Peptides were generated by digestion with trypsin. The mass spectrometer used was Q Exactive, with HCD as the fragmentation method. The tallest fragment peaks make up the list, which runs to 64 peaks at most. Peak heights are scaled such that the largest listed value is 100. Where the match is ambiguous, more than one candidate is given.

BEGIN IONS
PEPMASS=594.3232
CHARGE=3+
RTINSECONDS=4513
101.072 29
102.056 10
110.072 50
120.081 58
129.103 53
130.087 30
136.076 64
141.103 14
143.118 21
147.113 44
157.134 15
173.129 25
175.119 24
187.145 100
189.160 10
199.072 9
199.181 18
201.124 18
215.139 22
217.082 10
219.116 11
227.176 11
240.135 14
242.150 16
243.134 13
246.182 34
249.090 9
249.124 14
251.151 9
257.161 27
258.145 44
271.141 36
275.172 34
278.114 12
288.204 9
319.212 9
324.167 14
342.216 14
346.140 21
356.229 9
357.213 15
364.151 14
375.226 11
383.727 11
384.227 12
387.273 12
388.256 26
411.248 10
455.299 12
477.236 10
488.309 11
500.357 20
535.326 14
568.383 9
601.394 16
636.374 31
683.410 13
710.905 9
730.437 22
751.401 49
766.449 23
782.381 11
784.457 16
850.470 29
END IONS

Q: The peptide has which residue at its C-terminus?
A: Lysine, K.

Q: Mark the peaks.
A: 147.113 (y1+ +K) | 275.172 (y2+ +Q) | 388.256 (y3+ +L) | 535.326 (y4+ +F) | 636.374 (y5+ +T) | 751.401 (y6+ +D) | 850.470 (y7+ +V) | 342.216 (b2+ +VK[GG]) | 455.299 (b3+ +L) | 568.383 (b4+ +L) | 683.410 (b5+ +D) | 784.457 (b6+ +T) | 129.103 (y1-H2O+) | 130.087 (y1-NH3+) | 257.161 (y2-H2O+) | 258.145 (y2-NH3+) | 766.449 (b6-H2O+) | 383.727 (b6-H2O++) | 346.140 (int(DTF-H2O)) | 364.151 (int(DTF)) | 477.236 (int(DTFL)) | 101.072 (imm Q) | 120.081 (imm F)

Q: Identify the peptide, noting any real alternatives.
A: VK[GG]LLDTM[Oxidation]VDTFLQK (99%)

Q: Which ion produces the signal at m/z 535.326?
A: The signal at m/z 535.326 corresponds to y4+, namely the last 4 residues (FLQK), charge 1+.

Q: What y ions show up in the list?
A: y1, y2, y3, y4, y5, y6 and y7.